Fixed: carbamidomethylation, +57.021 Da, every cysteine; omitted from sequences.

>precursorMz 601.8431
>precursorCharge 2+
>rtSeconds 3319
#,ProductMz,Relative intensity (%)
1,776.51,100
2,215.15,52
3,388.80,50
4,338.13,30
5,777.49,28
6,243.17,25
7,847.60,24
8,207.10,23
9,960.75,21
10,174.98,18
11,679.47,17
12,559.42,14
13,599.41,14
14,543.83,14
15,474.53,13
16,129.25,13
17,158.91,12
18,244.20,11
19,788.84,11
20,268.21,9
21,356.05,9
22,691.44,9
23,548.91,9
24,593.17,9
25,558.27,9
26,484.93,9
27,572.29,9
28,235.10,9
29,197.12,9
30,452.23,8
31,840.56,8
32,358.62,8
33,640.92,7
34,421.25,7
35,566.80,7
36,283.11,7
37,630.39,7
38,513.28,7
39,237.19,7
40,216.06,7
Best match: EILAPGGAYLAK
Confidence in the match: fairly confident
Modified residues: none
Elemental formula: C56H91N13O16
Precursor error: +0.8 ppm
Matched intensity: 59%
Cleavages seen: 4 of 11
Observed mass: 1201.672 Da
Order taken from the database: E1-I2, G6-K12
Fragment ions:
- 679.47: y(7)+
- 776.51: y(8)+
- 388.80: y(8)++
- 847.60: y(9)+
- 960.75: y(10)+
- 243.17: b(2)+
- 356.05: b(3)+
- 129.25: y(1)-H2O+
- 338.13: b(3)-H2O+
- 691.44: b(8)-H2O+
- 215.15: a(2)+
- 593.17: precursor-H2O++
- 777.49: y(8)+ isotope

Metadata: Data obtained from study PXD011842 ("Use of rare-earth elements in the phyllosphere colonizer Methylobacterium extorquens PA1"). Sample origin: Methylorubrum extorquens PA1. Sample details: strain: PA1; material: bacterial cells. The digesting enzyme was trypsin. These are HCD spectra acquired on Orbitrap Fusion. The fragment scans are low resolution (about ±0.5 m/z).